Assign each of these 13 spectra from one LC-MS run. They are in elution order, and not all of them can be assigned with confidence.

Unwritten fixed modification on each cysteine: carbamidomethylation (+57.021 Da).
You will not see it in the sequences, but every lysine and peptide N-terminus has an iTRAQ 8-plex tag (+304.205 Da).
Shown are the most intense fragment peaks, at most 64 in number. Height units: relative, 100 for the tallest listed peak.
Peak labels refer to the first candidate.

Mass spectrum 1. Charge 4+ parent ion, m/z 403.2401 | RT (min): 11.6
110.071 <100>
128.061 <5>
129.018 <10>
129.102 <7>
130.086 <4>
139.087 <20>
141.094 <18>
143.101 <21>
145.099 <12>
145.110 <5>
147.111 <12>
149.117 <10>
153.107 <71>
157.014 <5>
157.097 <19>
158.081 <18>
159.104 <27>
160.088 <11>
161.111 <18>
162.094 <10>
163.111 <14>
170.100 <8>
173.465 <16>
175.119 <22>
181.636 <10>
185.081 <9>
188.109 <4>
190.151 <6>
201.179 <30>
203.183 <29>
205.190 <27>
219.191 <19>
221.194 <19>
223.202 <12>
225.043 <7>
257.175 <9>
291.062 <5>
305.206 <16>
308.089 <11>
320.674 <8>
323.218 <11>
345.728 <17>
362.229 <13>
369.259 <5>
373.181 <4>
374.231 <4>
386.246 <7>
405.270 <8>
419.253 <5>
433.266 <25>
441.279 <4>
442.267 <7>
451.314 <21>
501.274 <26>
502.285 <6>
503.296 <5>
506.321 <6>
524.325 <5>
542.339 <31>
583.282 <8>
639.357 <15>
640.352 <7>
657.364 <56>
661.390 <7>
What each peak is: nothing assigned
Putative peptide: none found

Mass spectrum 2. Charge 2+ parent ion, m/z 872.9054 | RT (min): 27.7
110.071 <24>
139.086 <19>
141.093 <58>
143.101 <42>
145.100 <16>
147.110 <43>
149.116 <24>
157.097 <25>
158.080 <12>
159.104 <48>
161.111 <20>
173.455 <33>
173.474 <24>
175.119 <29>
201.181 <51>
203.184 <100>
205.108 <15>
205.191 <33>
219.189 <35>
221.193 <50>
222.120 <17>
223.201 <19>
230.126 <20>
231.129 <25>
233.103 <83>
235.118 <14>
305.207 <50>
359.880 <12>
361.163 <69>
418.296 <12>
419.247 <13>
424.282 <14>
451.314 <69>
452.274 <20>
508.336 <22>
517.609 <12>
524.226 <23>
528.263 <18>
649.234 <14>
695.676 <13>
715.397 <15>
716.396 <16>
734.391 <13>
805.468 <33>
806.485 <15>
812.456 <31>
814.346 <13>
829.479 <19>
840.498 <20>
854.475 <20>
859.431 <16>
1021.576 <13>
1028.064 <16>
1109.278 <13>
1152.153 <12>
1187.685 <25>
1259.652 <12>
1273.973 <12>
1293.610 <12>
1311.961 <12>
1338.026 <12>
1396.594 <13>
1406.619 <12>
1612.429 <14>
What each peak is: nothing assigned
Putative peptide: unidentified

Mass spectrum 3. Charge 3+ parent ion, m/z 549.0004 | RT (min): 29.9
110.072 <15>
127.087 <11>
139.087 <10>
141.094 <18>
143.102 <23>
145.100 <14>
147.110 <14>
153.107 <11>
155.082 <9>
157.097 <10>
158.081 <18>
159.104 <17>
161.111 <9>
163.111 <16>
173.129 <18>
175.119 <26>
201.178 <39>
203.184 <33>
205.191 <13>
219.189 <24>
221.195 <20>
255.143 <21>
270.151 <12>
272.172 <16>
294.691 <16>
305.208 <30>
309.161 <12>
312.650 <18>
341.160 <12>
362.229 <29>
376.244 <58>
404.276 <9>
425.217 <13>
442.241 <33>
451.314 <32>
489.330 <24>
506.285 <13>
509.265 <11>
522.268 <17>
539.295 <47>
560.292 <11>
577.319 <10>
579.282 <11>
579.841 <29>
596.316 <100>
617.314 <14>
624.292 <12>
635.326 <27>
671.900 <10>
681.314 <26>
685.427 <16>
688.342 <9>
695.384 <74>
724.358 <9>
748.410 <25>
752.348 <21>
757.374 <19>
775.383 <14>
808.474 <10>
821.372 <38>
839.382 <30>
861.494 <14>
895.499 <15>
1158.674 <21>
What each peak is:
y1 451.314
y2 2+ 294.691
y3 685.427
b2 506.285
b3 635.326
b4 748.410
b5 861.494
b3-H2O 617.314
imm. H 110.072
Putative peptide: NSEIIVPHK
P(correct): 90%
Also possible: none in contention

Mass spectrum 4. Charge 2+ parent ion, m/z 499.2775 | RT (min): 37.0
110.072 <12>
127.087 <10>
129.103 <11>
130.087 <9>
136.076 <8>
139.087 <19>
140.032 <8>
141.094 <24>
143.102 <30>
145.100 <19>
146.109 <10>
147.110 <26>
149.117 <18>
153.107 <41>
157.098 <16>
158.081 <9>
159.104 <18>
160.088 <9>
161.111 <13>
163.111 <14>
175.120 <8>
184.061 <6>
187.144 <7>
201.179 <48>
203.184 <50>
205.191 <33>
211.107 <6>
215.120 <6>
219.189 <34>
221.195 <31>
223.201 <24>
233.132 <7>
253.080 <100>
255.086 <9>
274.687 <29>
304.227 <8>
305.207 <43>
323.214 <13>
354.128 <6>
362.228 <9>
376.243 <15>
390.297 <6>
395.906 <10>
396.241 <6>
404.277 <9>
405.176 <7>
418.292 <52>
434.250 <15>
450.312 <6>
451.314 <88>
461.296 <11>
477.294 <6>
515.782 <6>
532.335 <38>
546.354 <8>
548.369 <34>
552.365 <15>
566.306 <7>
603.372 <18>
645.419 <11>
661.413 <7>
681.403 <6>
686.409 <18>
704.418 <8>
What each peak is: nothing assigned
Putative peptide: none found

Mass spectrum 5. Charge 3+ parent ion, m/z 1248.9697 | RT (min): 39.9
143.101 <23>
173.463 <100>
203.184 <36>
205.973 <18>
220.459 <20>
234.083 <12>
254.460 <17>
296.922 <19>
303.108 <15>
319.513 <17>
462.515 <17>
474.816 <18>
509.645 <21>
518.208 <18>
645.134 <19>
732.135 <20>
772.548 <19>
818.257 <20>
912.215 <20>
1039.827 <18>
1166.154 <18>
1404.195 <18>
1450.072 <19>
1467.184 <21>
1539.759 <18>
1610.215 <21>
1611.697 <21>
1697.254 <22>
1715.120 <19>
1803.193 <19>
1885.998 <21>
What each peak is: nothing assigned
Putative peptide: none found

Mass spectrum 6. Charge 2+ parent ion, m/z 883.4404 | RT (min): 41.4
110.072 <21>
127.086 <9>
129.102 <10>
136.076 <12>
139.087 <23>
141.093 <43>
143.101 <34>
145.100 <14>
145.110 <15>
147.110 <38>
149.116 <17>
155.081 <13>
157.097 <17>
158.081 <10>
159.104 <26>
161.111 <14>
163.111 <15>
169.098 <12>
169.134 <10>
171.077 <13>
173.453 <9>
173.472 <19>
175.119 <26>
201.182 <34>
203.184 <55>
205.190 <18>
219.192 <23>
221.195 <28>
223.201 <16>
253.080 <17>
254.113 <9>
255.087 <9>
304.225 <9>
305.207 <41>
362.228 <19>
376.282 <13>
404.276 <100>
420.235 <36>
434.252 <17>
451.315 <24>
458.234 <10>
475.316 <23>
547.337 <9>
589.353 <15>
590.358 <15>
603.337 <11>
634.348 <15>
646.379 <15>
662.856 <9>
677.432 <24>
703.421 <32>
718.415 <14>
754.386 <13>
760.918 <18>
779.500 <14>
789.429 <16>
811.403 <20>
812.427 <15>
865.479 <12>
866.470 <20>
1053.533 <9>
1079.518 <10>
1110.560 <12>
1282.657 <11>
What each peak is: nothing assigned
Putative peptide: unassigned

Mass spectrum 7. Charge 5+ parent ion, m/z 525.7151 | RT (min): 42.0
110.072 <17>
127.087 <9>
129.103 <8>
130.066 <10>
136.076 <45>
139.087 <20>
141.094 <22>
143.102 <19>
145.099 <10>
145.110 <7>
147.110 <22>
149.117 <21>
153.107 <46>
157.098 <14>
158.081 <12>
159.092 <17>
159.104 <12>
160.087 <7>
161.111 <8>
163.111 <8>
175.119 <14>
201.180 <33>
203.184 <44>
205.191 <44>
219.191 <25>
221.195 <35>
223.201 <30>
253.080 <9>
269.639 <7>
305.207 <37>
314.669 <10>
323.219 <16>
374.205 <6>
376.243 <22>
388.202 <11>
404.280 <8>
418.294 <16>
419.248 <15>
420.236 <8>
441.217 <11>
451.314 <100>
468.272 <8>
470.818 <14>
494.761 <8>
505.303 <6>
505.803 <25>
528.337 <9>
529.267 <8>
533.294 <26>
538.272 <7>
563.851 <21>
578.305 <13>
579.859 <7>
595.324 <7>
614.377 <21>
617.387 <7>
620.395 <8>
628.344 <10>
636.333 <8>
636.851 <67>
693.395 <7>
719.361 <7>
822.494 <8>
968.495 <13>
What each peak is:
y1 451.314
y3 2+ 470.818
y4 2+ 528.337
y5 2+ 563.851
y6 2+ 620.395
b1 376.243
b3 578.305
b4 2+ 505.803
b6 2+ 636.851
b7 2+ 693.395
b6-NH3 2+ 628.344
Putative peptide: ASDKFDIIADGKK
P(correct): 95%
Also possible: none in contention

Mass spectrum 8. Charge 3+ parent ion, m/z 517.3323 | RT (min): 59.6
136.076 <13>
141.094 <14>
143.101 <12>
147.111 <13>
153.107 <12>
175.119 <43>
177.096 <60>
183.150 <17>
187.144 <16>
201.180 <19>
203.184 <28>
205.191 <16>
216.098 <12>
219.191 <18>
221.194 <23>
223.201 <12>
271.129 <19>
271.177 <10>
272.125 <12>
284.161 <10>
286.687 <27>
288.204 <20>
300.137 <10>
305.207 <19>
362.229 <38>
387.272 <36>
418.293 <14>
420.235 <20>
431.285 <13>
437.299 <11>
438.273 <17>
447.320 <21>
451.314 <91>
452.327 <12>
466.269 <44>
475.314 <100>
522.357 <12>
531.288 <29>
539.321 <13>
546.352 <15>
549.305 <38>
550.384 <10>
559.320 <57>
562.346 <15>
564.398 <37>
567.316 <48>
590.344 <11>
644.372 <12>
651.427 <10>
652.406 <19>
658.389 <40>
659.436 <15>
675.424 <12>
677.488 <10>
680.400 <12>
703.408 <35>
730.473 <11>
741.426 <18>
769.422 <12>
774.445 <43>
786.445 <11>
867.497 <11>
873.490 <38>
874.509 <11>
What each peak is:
y1 451.314
y2 564.398
y3 677.488
b1 362.229
b2 475.314
b4 703.408
b5 774.445
a2 447.320
PMA internal 300.137
Putative peptide: GIPMAVLLK
P(correct): 95%
Also possible: none in contention

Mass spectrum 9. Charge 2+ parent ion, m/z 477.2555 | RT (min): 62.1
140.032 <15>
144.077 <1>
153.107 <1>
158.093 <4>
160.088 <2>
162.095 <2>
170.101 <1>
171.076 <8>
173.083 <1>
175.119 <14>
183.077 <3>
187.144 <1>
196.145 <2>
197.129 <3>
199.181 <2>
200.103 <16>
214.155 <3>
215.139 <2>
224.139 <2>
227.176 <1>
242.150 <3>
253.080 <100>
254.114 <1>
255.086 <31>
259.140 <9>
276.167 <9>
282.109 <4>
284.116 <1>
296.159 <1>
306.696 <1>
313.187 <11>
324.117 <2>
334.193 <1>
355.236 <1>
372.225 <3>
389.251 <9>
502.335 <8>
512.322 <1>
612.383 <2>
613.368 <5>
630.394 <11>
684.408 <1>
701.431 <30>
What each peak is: nothing assigned
Putative peptide: unidentified

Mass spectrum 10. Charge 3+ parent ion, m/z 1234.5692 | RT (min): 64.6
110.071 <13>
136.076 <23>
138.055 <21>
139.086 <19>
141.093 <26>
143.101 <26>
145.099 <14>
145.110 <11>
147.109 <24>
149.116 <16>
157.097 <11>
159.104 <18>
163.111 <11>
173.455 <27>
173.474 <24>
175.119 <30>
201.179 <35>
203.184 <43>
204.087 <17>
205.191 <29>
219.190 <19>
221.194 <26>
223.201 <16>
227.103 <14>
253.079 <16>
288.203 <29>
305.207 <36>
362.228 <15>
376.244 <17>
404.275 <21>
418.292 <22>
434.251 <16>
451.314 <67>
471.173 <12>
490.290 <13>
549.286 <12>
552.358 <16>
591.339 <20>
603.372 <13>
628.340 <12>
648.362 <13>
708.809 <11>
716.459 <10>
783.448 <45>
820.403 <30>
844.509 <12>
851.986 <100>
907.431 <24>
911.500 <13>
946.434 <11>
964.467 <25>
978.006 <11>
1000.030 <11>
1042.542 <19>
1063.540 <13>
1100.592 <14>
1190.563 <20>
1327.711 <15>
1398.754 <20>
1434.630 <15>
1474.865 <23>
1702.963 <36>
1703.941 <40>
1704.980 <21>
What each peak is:
y1 451.314
y2 552.358
y5 783.448
y6 911.500
y7 1042.542
b1 362.228
b4 591.339
b5 648.362
b7 820.403
b8 907.431
b9 964.467
b11 1190.563
b13 1434.630
b9-H2O 946.434
imm. Y 136.076
Putative peptide: GTGAGGDSGPEEDYLSLGAEACNFMQGSSTK
P(correct): 90%
Also possible: none in contention

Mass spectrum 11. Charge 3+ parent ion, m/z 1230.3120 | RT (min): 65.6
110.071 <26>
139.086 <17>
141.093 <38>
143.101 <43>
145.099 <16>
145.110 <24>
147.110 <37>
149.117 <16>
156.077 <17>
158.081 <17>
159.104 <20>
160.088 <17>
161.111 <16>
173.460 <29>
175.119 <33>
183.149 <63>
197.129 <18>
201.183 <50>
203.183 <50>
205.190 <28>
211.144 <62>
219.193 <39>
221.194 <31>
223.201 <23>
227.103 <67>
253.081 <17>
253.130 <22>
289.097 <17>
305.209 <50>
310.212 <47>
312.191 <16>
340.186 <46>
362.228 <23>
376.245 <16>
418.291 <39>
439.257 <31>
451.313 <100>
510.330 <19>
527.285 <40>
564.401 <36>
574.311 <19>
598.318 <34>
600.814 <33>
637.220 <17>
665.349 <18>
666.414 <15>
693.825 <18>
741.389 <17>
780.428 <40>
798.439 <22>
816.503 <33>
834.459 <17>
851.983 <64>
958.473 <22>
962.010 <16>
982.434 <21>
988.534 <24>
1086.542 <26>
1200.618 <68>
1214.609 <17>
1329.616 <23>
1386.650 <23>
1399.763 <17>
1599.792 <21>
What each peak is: nothing assigned
Putative peptide: not identified

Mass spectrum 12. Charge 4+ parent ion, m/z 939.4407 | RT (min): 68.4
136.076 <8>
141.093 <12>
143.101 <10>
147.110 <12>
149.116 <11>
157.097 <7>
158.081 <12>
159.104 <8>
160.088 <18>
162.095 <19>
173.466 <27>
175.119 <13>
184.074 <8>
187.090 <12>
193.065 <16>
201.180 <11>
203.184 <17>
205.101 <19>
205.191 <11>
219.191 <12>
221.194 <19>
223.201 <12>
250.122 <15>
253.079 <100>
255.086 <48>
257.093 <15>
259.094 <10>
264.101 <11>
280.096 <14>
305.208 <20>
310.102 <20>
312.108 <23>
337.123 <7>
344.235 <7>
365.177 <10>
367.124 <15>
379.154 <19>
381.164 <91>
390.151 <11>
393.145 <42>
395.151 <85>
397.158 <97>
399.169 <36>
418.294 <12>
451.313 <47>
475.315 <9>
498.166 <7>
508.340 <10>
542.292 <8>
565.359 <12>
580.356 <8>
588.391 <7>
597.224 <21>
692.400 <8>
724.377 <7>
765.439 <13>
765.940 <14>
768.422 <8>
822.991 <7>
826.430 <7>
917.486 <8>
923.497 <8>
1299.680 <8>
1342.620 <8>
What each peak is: nothing assigned
Putative peptide: unidentified

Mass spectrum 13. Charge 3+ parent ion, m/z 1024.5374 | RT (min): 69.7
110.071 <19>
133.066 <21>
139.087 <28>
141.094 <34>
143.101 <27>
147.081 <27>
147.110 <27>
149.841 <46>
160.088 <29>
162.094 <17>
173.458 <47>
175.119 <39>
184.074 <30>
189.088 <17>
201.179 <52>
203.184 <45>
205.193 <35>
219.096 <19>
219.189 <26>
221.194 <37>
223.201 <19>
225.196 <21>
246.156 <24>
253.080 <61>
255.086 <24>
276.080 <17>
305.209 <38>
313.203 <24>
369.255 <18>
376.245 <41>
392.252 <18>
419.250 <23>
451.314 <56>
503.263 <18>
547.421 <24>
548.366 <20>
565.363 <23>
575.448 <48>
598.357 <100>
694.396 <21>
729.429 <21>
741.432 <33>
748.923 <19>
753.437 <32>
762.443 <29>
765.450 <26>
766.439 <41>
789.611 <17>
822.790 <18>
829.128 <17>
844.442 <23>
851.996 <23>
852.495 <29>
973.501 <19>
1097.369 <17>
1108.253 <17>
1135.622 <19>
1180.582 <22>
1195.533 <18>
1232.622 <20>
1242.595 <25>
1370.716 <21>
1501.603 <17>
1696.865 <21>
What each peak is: nothing assigned
Putative peptide: not identified

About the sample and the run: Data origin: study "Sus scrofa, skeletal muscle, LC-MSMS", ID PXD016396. Organism(s): Sus scrofa domesticus. Conditions of this sample: run type: fraction series; strain: Duroc x Landrace x Large White crossbred; material: longissimus dorsi skeletal muscle; multiplexed diets: control (1.31% lysine), lysine deficiency (0.83% lysine), lysine rescue, pooled reference; fraction: 12. For digestion, trypsin was used. Fragment spectra were generated by HCD and measured on Orbitrap Fusion.